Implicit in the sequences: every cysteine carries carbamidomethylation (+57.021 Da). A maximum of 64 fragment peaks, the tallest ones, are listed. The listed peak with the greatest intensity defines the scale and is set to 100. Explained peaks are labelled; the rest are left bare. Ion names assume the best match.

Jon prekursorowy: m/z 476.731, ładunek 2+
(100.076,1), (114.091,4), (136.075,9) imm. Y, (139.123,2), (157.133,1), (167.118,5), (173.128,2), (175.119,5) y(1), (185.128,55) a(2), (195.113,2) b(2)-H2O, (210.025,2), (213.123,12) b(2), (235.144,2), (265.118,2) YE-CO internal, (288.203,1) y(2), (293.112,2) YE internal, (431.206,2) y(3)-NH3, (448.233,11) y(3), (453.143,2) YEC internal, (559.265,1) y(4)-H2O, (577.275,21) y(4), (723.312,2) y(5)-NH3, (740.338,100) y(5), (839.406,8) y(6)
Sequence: (ac)-AVYECLR - 0.85; or something unlisted - 0.15
Intensity explained: 93% | Bonds covered: 6 of 6 | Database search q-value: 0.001 | Neutral mass: 951.447 Da | Order not shown by the fragments: none

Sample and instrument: Sample: Nicotiana benthamiana. The digest was prepared with trypsin. These are deconvoluted peaks, so an ion of higher charge, the precursor included, can appear at its 1+ m/z.